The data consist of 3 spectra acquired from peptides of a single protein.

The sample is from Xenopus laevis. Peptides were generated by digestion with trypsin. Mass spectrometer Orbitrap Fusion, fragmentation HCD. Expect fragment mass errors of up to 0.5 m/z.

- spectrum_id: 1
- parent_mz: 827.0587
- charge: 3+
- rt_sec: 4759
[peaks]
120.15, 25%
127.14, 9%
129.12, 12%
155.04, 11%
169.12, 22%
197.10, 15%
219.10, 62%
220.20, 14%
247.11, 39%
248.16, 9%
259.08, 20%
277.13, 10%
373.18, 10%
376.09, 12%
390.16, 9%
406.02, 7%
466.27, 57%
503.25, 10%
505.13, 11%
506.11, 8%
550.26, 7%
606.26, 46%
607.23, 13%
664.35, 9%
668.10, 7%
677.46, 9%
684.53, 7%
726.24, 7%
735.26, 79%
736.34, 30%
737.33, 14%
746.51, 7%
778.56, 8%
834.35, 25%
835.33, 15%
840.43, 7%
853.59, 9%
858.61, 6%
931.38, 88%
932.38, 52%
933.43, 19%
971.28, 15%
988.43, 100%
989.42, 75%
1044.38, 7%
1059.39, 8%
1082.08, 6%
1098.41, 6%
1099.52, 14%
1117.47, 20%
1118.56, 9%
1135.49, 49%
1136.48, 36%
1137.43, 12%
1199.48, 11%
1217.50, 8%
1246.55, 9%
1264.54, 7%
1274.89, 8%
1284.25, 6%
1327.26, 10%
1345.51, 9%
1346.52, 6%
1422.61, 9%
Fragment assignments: 390.16 [y3 +NTR], 503.25 [y4 +L], 606.26 [y5 +C], 735.26 [y6 +E], 834.35 [y7 +V], 931.38 [y8 +P], 466.27 [y8(2+)], 988.43 [y9 +G], 1135.49 [y10 +F], 247.11 [b2 +VF], 376.09 [b3 +E], 505.13 [b4 +E], 668.10 [b5 +Y], 746.51 [b12(2+)], 259.08 [y2-NH3], 373.18 [y3-NH3], 1246.55 [y11-NH3], 1098.41 [b9-NH3], 1199.48 [b10-NH3], 219.10 [a2], 1117.47 [y19(2+) or y10-H2O], 120.15 [Imm-F], 607.23 [y5+i], 736.34 [y6+i], 835.33 [y7+i], 932.38 [y8+i], 989.42 [y9+i], 1136.48 [y10+i]
Shortlist:
1) VFEEYKDFGTQFGPVECLNTR, probability 99%

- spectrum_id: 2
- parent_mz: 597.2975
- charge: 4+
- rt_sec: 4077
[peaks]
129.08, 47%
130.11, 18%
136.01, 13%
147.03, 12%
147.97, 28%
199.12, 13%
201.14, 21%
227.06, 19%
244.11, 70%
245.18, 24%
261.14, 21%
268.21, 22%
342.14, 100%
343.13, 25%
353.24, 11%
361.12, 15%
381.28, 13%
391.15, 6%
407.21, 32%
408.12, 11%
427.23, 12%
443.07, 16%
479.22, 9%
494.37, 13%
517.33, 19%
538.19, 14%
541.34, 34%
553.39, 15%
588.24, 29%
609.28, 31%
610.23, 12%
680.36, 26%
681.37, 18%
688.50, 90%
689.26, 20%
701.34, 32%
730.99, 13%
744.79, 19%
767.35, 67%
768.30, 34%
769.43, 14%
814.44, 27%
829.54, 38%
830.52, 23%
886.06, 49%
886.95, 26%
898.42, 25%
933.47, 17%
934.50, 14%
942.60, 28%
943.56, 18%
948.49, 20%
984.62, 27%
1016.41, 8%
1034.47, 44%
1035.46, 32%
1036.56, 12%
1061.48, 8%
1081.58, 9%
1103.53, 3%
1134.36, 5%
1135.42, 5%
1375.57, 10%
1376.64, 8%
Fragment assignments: 147.03 [y1 +K], 244.11 [y2 +P], 407.21 [y3 +Y], 538.19 [y4 +M], 609.28 [y5 +A], 680.36 [y6 +A], 767.35 [y7 +S], 898.42 [y8 +M], 427.23 [b4], 353.24 [b6(2+) +YD], 933.47 [b8 +DI], 1034.47 [b9 +T], 1375.57 [b12 +PED], 688.50 [b12(2+)], 744.79 [b13(2+) +I], 129.08 [y1-H2O], 227.06 [y2-NH3], 1016.41 [b9-H2O], 1103.53 [a10], 136.01 [Imm-Y], 408.12 [y3+i], 610.23 [y5+i], 768.30 [y7+i], 1035.46 [b9+i], 1376.64 [b12+i]
Shortlist:
1) LKGKYDDITPEDIMSAAMYPK, probability 99%

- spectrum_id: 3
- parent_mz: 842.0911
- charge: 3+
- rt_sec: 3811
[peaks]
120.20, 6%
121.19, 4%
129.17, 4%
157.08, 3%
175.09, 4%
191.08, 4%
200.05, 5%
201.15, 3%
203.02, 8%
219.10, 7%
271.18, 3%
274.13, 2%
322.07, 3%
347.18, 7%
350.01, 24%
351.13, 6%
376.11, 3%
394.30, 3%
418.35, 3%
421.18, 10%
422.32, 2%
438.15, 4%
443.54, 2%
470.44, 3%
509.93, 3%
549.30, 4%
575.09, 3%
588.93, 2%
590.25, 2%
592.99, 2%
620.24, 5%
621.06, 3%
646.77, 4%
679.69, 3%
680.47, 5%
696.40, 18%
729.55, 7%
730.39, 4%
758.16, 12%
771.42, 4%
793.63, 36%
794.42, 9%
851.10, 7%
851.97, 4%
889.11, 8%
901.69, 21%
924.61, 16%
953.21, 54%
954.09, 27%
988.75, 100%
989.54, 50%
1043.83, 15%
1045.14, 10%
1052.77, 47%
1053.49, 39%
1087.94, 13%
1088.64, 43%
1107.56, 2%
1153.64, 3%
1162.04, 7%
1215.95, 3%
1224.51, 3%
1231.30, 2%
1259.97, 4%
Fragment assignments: 729.55 [y13(2+)], 758.16 [y14(2+) +G], 793.63 [y15(2+) +A], 851.10 [y16(2+) +D], 901.69 [y17(2+) +T], 953.21 [y18(2+) +C], 988.75 [y19(2+) +A], 1052.77 [y20(2+) +Q], 1087.94 [y21(2+) +A], 203.02 [b2 +SD], 350.01 [b3 +F], 421.18 [b4 +A], 549.30 [b5 +Q], 620.24 [b6 +A], 771.42 [y7-NH3], 924.61 [y9-H2O], 175.09 [a2], 322.07 [a3], 696.40 [y20-H2O(3+) or y20-NH3(3+)], 1043.83 [y20-H2O(2+) or y20-NH3(2+)], 120.20 [Imm-F], 351.13 [b3+i], 422.32 [b4+i]
Shortlist:
1) SDFAQACTDAGVRFIGPSAEVVRK, probability 99%

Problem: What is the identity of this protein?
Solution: Pyruvate carboxylase (pc.L, A0A974D4L2).

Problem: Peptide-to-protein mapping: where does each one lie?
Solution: SDFAQACTDAGVRFIGPSAEVVRK (125-148), LKGKYDDITPEDIMSAAMYPK (994-1014), VFEEYKDFGTQFGPVECLNTR (1015-1035).

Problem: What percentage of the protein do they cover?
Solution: They account for 66 of the protein's 1177 residues (6%).